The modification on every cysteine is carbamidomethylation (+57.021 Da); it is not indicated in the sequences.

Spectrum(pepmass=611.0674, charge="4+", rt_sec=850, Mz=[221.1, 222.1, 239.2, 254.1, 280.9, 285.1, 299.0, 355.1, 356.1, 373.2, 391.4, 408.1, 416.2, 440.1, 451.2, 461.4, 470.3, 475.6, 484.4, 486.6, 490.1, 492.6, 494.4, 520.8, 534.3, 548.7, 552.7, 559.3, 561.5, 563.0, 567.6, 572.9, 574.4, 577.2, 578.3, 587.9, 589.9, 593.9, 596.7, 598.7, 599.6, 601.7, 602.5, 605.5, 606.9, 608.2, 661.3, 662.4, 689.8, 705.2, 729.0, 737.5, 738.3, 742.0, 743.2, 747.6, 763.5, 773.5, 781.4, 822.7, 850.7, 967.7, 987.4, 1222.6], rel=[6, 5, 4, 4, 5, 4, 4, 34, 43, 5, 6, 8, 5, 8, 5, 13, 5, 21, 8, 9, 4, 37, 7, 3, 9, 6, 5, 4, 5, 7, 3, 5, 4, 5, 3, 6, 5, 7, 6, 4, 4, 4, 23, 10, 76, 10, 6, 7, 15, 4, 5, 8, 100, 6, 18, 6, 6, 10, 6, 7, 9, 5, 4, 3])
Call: EAEKHFGPAPGVPHSHTKPYVR - firm, 99%
Precursor mass error: +0.2 ppm
Matched intensity: 41%
Backbone bonds with an ion: 7 of 21
Protein: Large ribosomal subunit protein eL18 (rpl-18, O45946)
Protein's organism: Caenorhabditis elegans
Neutral mass: 2440.240 Da
Fragment annotation: [(486.6, "y13-H2O³⁺ or y13-NH3³⁺"), (492.6, "y13³⁺"), (534.3, "y4"), (606.9, "prec-H2O⁴⁺"), (662.4, "y5"), (689.8, "y12²⁺"), (738.3, "y13²⁺"), (763.5, "y6"), (773.5, "y14²⁺"), (781.4, "b7-H2O"), (850.7, "y16²⁺")]

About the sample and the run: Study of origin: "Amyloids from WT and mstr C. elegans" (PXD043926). Organism(s): Caenorhabditis elegans. The sample: strain: N2; genotype: wild type; material: whole worms; time: young adult; extract: amyloid enrichment (water-recovered, NaCl-precipitated insoluble fraction). The peptides come from proteins digested with trypsin. Note that the data were acquired on Orbitrap Fusion Lumos with HCD fragmentation. Fragment masses are of low resolution, good to about 0.5 m/z.